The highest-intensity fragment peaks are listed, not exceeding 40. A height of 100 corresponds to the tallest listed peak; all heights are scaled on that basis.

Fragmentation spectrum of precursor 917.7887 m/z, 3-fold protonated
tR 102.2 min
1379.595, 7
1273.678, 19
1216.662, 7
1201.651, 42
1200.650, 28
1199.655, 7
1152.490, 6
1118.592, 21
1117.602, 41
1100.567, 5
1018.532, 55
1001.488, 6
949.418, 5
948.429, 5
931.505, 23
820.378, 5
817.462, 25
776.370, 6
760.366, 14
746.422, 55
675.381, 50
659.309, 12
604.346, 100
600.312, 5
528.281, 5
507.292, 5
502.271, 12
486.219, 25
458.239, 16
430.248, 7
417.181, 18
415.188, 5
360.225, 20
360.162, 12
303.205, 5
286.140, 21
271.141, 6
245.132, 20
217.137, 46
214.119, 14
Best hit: MIDGLETGMM[Oxidation]GLNVGVVSNAAAPFGGVK (more likely than not) or MIDGLETGM[Oxidation]MGLNVGVVSNAAAPFGGVK (less likely)
Protein match: NAD-dependent succinate-semialdehyde dehydrogenase (NMQ05_14295, A0ACD4B3R4)
Position in protein: 434-461
Precursor neutral mass: 2750.344 Da
Ions assigned (top candidate):
214.119 → internal-NV
217.137 → a2
245.132 → b2
271.141 → internal-NVG
286.140 → internal-IDG
303.205 → y3
360.162 → b3
360.225 → y4
417.181 → b4
458.239 → internal-PFGGV
507.292 → y5
604.346 → y6
659.309 → b6
675.381 → y7
746.422 → y8
760.366 → b7
817.462 → y9
931.505 → y10
948.429 → b9
1001.488 → y11-NH3
1018.532 → y11
1100.567 → y12-NH3
1117.602 → y12
1152.490 → b11
1199.655 → y13-NH3
1216.662 → y13
1273.678 → y14
1379.595 → b13

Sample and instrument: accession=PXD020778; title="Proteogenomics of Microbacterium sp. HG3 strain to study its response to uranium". Sample from Microbacterium sp. Proteins were separated by SDS-PAGE, gel bands were excised and digested with trypsin, and peptides were analysed by nanoLC-MS/MS with a 180-min gradient on a Q Exactive HF. Experimental condition: strain: HG3. The protease used was trypsin. The instrument in this experiment was Q Exactive HF.